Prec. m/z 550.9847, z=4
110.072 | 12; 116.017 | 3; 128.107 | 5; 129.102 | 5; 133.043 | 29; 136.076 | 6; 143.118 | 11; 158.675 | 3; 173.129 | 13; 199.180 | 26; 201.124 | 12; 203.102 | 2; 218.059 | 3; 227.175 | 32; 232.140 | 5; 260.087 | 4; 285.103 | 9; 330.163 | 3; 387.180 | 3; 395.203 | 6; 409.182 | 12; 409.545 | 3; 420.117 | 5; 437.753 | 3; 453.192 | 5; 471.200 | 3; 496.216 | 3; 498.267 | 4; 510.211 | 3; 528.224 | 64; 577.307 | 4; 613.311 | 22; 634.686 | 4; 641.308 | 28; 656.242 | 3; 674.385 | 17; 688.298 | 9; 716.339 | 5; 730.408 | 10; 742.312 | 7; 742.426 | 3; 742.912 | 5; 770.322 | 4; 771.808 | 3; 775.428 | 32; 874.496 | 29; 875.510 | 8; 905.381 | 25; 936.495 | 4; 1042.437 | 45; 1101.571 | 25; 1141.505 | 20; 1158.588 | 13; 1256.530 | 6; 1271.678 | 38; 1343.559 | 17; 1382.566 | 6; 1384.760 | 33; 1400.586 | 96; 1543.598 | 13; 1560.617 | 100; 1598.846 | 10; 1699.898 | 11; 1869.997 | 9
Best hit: M(ox)HSVGIC(cam)GSDVHYW(diox)EYGR
Certainty: strong
Also possible: none
PTMs: oxidation on M1, carbamidomethylation on C7 and dioxidation on W14
Precursor mass error: -0.2 ppm
Explained intensity: 57%
Backbone bonds with an ion: 13 of 17
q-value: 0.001
Organism: Homo sapiens
Fragment assignments:
| m/z | ion |
|---|---|
| 110.072 | imm H |
| 133.043 | imm C(cam) |
| 136.076 | imm Y |
| 218.059 | internal C(cam)G |
| 232.140 | y(2) |
| 260.087 | internal GSD |
| 285.103 | b(2) |
| 395.203 | y(3) |
| 420.117 | internal C(cam)GSD |
| 453.192 | y(6)^2 |
| 471.200 | b(4) |
| 510.211 | b(5)-H2O |
| 528.224 | b(5) |
| 577.307 | b(6)-CH4SO |
| 613.311 | a(6) |
| 641.308 | b(6) |
| 742.312 | y(5) |
| 771.808 | y(12)-H2O^2 |
| 905.381 | y(6) |
| 1042.437 | y(7) |
| 1141.505 | y(8) |
| 1256.530 | y(9) |
| 1343.559 | y(10) |
| 1382.566 | y(11)-H2O |
| 1400.586 | y(11) |
| 1543.598 | y(12)-NH3 |
| 1560.617 | y(12) |

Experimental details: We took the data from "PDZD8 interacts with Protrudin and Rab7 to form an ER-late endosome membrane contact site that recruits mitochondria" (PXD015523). Organism of origin: Homo sapiens. Conditions of this sample: strain: HCT116; material: cells; treatment: DSP crosslinking; extract: immunoprecipitation, on-bead tryptic digest. The peptides come from proteins digested with trypsin. The instrument used was Q Exactive Plus. The software merged each recognised isotope cluster into one peak at charge 1.